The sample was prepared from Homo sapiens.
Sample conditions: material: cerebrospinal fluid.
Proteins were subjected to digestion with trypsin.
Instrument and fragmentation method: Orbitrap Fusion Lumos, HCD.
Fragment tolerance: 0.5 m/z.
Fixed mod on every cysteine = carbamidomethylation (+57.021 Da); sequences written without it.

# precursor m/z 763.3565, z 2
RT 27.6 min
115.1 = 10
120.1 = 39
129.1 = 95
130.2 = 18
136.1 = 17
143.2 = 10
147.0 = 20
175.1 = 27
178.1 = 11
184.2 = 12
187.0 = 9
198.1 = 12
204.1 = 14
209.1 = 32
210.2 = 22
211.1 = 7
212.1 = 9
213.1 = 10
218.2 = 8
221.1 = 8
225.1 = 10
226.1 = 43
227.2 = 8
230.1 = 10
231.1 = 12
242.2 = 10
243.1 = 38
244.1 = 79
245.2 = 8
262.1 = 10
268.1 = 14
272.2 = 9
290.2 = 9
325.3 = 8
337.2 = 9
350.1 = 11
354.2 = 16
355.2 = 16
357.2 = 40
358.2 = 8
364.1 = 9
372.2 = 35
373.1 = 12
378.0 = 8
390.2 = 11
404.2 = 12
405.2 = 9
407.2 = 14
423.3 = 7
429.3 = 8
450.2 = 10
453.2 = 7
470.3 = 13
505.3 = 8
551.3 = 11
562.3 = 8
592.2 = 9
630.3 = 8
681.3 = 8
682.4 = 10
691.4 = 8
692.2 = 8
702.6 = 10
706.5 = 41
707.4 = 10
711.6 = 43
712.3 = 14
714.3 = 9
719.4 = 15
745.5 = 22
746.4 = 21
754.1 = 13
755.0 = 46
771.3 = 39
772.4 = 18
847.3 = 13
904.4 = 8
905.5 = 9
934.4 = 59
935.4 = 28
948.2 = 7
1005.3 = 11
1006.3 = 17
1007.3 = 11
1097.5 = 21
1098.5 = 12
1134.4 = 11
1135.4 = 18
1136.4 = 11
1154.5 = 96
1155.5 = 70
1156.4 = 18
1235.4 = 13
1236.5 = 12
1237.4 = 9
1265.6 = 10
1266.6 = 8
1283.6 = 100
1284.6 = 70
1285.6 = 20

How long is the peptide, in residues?
13 residues long.

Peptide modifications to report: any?
No, nothing to report.

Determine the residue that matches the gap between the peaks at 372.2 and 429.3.
The separation is 57.1, consistent with glycine (G) at residue mass 57.0.

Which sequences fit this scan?
  NKEGYYGYTGAFR | 99%

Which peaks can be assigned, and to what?
120.1 is imm. F, 136.1 is imm. Y, 175.1 is y1, 225.1 is b2-H2O, 226.1 is b2-NH3, 243.1 is b2, 354.2 is b3-H2O, 372.2 is b3, 373.1 is b3+i, 429.3 is b4, 450.2 is y4, 551.3 is y5, 592.2 is b5, 706.5 is y12^2, 714.3 is y6, 771.3 is y7, 772.4 is y7+i, 934.4 is y8, 935.4 is y8+i, 1097.5 is y9, 1098.5 is y9+i, 1154.5 is y10, 1155.5 is y10+i, 1283.6 is y11, 1284.6 is y11+i

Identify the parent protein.
Serotransferrin (TF, P02787), residues 529 to 541.